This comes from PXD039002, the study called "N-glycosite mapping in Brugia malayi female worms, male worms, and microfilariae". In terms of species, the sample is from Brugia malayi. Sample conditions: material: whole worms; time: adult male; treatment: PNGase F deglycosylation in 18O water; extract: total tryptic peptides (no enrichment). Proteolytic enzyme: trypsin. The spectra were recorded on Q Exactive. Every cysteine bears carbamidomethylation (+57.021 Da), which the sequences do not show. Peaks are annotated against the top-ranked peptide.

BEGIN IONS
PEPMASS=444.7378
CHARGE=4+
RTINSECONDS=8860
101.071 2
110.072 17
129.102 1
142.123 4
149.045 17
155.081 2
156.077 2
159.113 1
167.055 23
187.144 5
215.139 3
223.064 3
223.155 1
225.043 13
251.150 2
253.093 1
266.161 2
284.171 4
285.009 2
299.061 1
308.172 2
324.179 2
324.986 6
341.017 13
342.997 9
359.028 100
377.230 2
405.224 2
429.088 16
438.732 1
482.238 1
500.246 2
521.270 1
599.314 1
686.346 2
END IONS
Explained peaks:
ion	m/z
y2	284.171
y4	500.246
y5	599.314
y6	686.346
y14^3	521.270
b2	215.139
y1-18	129.102
y2-18	266.161
y4-18	482.238
a2	187.144
Imm-Q	101.071
Imm-H	110.072
Best hit: ITPGIHLETQSVTDHK (90%)
Mass error: +0.4 ppm
Matched intensity: 16%
Backbone bonds with an ion: 5 of 15
From protein: Immunoglobulin I-set domain containing protein (Bm2092, A0A4E9FFJ6)
Location: 981-996
Protein's organism: Brugia malayi
Observed mass: 1774.922 Da